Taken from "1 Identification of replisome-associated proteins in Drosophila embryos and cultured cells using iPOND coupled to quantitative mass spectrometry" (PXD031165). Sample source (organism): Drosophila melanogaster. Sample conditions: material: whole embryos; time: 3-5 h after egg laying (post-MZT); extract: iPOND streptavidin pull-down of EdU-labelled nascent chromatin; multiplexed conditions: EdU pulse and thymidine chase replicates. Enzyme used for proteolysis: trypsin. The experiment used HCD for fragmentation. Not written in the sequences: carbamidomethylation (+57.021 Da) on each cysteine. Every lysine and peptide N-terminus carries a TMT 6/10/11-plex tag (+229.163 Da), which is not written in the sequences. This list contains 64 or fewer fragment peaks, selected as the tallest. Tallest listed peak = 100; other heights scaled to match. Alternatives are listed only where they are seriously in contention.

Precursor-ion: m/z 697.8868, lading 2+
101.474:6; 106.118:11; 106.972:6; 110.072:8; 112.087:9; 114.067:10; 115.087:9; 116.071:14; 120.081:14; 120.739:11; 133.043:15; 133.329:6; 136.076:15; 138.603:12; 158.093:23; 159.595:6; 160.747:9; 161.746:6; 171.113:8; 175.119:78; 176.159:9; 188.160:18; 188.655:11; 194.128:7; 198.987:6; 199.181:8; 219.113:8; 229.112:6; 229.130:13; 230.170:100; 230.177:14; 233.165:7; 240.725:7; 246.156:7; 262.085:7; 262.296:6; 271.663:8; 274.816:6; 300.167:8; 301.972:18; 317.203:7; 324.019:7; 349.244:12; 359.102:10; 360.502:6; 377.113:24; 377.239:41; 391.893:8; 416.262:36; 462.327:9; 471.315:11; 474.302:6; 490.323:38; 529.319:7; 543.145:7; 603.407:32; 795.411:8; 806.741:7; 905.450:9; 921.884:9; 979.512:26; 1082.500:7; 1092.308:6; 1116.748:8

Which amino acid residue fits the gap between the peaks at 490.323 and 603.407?
It works out to 113.084, which fits leucine or isoleucine (L/I) (residue mass 113.084).

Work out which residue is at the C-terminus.
Residue: arginine (R).

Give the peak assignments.
m/z 175.119: y1
m/z 246.156: y2
m/z 416.262: y4
m/z 905.450: y8
m/z 377.239: b1
m/z 490.323: b2
m/z 603.407: b3
m/z 979.512: b6
m/z 158.093: y1-NH3
m/z 229.130: y2-NH3
m/z 300.167: y3-NH3
m/z 349.244: a1
m/z 462.327: a2
m/z 359.102: CTD-H2O internal
m/z 377.113: CTD internal
m/z 112.087: immonium R-NH3
m/z 120.081: immonium F
m/z 133.043: immonium C(cam)
m/z 230.170: cleaved tag

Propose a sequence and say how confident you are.
FLICTDVAAR [almost certain]

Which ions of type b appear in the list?
b1, b2, b3 and b6.

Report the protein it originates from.
ATP-dependent RNA helicase Ddx1 (Ddx1, Q9VNV3), residues 561 to 570.

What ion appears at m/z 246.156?
At m/z 246.156 the ion is y2, which denotes the last 2 residues (AR), charge 1+.